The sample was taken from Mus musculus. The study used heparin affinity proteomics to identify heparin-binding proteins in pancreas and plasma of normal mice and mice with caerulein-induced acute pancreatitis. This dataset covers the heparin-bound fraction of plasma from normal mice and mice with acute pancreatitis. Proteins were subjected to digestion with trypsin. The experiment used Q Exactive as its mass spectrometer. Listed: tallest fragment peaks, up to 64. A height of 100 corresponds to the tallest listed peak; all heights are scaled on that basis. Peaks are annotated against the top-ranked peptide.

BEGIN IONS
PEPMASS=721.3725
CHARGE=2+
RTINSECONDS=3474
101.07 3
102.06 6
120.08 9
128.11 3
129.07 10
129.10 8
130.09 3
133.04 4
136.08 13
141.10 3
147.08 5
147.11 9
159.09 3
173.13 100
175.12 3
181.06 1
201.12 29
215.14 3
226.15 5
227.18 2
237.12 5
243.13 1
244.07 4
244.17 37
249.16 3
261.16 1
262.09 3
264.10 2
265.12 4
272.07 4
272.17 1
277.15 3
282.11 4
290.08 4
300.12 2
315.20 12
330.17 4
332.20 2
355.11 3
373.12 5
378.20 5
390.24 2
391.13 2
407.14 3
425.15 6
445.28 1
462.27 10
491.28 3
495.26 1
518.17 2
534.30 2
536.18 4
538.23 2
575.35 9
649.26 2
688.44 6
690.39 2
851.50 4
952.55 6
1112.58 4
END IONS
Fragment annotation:
m/z 147.11: y1
m/z 244.17: y2
m/z 315.20: y3
m/z 462.27: y4
m/z 575.35: y5
m/z 688.44: y6
m/z 851.50: y7
m/z 952.55: y8
m/z 1112.58: y9
m/z 201.12: b2
m/z 330.17: b3
m/z 129.10: y1-H2O
m/z 130.09: y1-NH3
m/z 226.15: y2-H2O
m/z 173.13: a2
m/z 215.14: int. LE-CO
m/z 227.18: int. II
m/z 237.12: int. TY-CO
m/z 243.13: int. LE
m/z 244.07: int. C[+57.0215]T-H2O
m/z 249.16: int. YI-CO
m/z 261.16: int. IF
m/z 262.09: int. C[+57.0215]T
m/z 265.12: int. TY
m/z 272.07: int. EC[+57.0215]-H2O
m/z 277.15: int. YI
m/z 290.08: int. EC[+57.0215]
m/z 332.20: int. IFA
m/z 373.12: int. EC[+57.0215]T-H2O
m/z 378.20: int. TYI
m/z 390.24: int. YII
m/z 391.13: int. EC[+57.0215]T
m/z 407.14: int. C[+57.0215]TY-H2O
m/z 425.15: int. C[+57.0215]TY
m/z 445.28: int. IIFA
m/z 491.28: int. TYII
m/z 538.23: int. C[+57.0215]TYI
m/z 102.06: immonium E
m/z 120.08: immonium F
m/z 133.04: immonium C(cam)
m/z 136.08: immonium Y
Likeliest peptide: SLEC[+57.0215]TYIIFAPK (prob. 0.99)
Theoretical neutral mass: 1440.7323 Da | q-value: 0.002 | Taxon: Mus musculus | Specificity: one end was not made by the enzyme | Order not shown by the fragments: S1-L2